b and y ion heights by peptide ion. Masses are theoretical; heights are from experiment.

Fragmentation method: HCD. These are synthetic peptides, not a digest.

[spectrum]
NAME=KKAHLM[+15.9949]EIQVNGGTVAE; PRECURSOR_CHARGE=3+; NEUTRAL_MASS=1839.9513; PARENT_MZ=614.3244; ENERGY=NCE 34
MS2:
	129.102 = 68 (b2++)
	148.060 = 100 (y1)
	219.098 = 59 (y2)
	257.197 = 2 (b2)
	318.166 = 2 (y3)
	328.234 = 2 (b3)
	427.731 = 1 (b7++)
	465.293 = 3 (b4)
	484.273 = 7 (b8++)
	548.303 = 19 (b9++)
	597.837 = 15 (b10++)
	654.858 = 11 (b11++)
	683.369 = 7 (b12++)
	711.880 = 13 (b13++)
	762.404 = 17 (b14++)
	811.938 = 6 (b15++)
	854.455 = 3 (b7)
	856.935 = 4 (y16++)
	967.539 = 4 (b8)
	1095.598 = 3 (b9)
	1194.666 = 2 (b10)

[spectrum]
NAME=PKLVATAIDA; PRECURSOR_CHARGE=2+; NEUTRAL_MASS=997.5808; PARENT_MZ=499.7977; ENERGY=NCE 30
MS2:
	205.082 = 100 (y2)
	226.155 = 16 (b2)
	318.166 = 10 (y3)
	339.239 = 8 (b3)
	341.218 = 16 (b7++)
	389.203 = 6 (y4)
	397.760 = 5 (b8++)
	438.307 = 16 (b4)
	455.274 = 44 (b9++)
	509.345 = 14 (b5)
	610.392 = 19 (b6)
	681.429 = 89 (b7)
	794.513 = 53 (b8)
	909.540 = 13 (b9)

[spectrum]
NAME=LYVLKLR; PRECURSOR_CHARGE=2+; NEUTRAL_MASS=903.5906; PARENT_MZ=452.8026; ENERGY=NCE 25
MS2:
	175.119 = 4 (y1)
	277.155 = 47 (b2)
	288.203 = 6 (y2)
	314.729 = 30 (y5++)
	376.223 = 13 (b3)
	396.261 = 38 (y6++)
	416.298 = 19 (y3)
	489.307 = 1 (b4)
	529.382 = 52 (y4)
	628.450 = 100 (y5)
	730.486 = 2 (b6)
	791.514 = 18 (y6)

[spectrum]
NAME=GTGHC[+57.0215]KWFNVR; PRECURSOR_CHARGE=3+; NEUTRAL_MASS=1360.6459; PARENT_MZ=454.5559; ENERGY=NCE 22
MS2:
	159.076 = 14 (b2)
	175.119 = 4 (y1)
	268.153 = 2 (y4++)
	274.187 = 4 (y2)
	321.145 = 9 (b6++)
	353.157 = 6 (b4)
	361.193 = 19 (y5++)
	388.230 = 30 (y3)
	414.185 = 32 (b7++)
	425.240 = 5 (y6++)
	487.719 = 14 (b8++)
	505.255 = 32 (y7++)
	513.187 = 8 (b5)
	535.299 = 62 (y4)
	573.785 = 19 (y8++)
	602.296 = 100 (y9++)
	641.282 = 21 (b6)
	721.378 = 22 (y5)
	827.362 = 1 (b7)
	1009.504 = 2 (y7)

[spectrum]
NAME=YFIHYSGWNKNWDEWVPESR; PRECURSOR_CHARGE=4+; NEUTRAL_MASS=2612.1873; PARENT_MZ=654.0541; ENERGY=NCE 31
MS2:
	175.119 = 4 (y1)
	244.627 = 30 (y4++)
	262.151 = 19 (y2)
	311.139 = 5 (b2)
	391.194 = 7 (y3)
	488.246 = 100 (y4)
	561.282 = 6 (b4)
	587.315 = 8 (y5)
	705.833 = 1 (b11++)
	724.345 = 5 (b5)
	773.394 = 4 (y6)
	798.873 = 2 (b12++)
	811.377 = 3 (b6)
	856.386 = 5 (b13++)
	868.399 = 2 (b7)
	902.437 = 1 (y7)
	920.908 = 8 (b14++)
	1013.947 = 3 (b15++)
	1054.478 = 3 (b8)
	1168.521 = 4 (b9)

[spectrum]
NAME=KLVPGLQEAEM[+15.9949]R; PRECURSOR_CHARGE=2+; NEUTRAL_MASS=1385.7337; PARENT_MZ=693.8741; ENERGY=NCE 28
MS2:
	175.119 = 2 (y1)
	242.186 = 7 (b2)
	322.154 = 6 (y2)
	341.255 = 71 (b3)
	438.307 = 2 (b4)
	522.234 = 3 (y4)
	523.750 = 44 (y9++)
	573.285 = 25 (y10++)
	608.413 = 2 (b6)
	651.277 = 3 (y5)
	779.335 = 5 (y6)
	892.419 = 2 (y7)
	949.441 = 5 (y8)
	1046.494 = 100 (y9)
	1065.594 = 3 (b10)
	1145.562 = 9 (y10)
	1258.646 = 3 (y11)

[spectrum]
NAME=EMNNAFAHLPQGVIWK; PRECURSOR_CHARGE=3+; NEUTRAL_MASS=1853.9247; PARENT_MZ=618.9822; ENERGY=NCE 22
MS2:
	147.113 = 2 (y1)
	261.090 = 11 (b2)
	333.192 = 6 (y2)
	375.133 = 1 (b3)
	414.242 = 27 (y7++)
	446.276 = 6 (y3)
	458.193 = 4 (b8++)
	470.784 = 4 (y8++)
	514.735 = 4 (b9++)
	539.314 = 19 (y9++)
	545.345 = 2 (y4)
	560.213 = 2 (b5)
	574.832 = 66 (y10++)
	602.366 = 9 (y5)
	648.367 = 100 (y11++)
	683.885 = 58 (y12++)
	730.425 = 6 (y6)
	740.907 = 31 (y13++)
	797.928 = 60 (y14++)
	827.477 = 32 (y7)
	863.448 = 2 (y15++)
	940.561 = 5 (y8)

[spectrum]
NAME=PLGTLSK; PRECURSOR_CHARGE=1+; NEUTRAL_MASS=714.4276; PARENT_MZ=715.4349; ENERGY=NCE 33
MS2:
	147.113 = 16 (y1)
	211.144 = 41 (b2)
	234.145 = 48 (y2)
	268.166 = 48 (b3)
	347.229 = 43 (y3)
	369.213 = 100 (b4)
	448.277 = 25 (y4)
	482.297 = 33 (b5)
	505.298 = 87 (y5)
	569.329 = 25 (b6)
	618.382 = 35 (y6)

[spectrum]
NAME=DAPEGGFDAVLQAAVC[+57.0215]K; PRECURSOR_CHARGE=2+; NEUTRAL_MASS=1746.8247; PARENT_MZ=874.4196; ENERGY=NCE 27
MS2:
	147.113 = 2 (y1)
	187.071 = 1 (b2)
	284.124 = 6 (b3)
	307.143 = 11 (y2)
	406.212 = 5 (y3)
	413.167 = 2 (b4)
	470.188 = 2 (b5)
	477.249 = 6 (y4)
	527.210 = 2 (b6)
	548.286 = 7 (y5)
	674.278 = 4 (b7)
	676.345 = 6 (y6)
	781.388 = 100 (y15++)
	789.429 = 13 (y7)
	816.906 = 2 (y16++)
	860.342 = 2 (b9)
	888.497 = 6 (y8)
	1072.495 = 1 (b11)
	1074.561 = 8 (y10)
	1221.630 = 4 (y11)
	1278.651 = 5 (y12)
	1335.673 = 11 (y13)
	1464.715 = 2 (y14)
	1561.768 = 1 (y15)

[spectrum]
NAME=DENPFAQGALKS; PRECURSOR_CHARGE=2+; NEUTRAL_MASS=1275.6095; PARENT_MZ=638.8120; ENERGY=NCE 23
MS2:
	106.050 = 1 (y1)
	234.145 = 26 (y2)
	245.077 = 61 (b2)
	347.229 = 9 (y3)
	359.120 = 52 (b3)
	411.229 = 2 (y8++)
	418.266 = 3 (y4)
	456.173 = 6 (b4)
	459.756 = 43 (y9++)
	475.287 = 19 (y5)
	516.777 = 59 (y10++)
	581.299 = 1 (y11++)
	586.291 = 9 (b11++)
	603.241 = 4 (b5)
	603.346 = 15 (y6)
	674.278 = 8 (b6)
	674.383 = 16 (y7)
	802.337 = 7 (b7)
	821.452 = 10 (y8)
	859.358 = 2 (b8)
	918.504 = 100 (y9)
	930.395 = 9 (b9)
	1032.547 = 19 (y10)
	1043.479 = 16 (b10)
	1171.574 = 1 (b11)

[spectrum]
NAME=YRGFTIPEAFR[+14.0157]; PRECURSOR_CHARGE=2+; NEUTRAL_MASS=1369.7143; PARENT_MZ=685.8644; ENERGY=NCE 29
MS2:
	189.135 = 56 (y1)
	320.172 = 36 (b2)
	407.240 = 61 (y3)
	518.267 = 6 (b9++)
	604.333 = 5 (y10++)
	633.336 = 70 (y5)
	738.393 = 32 (b6)
	746.420 = 20 (y6)
	847.467 = 27 (y7)
	964.489 = 54 (b8)
	994.536 = 6 (y8)
	1035.526 = 28 (b9)
	1051.557 = 100 (y9)
	1182.594 = 54 (b10)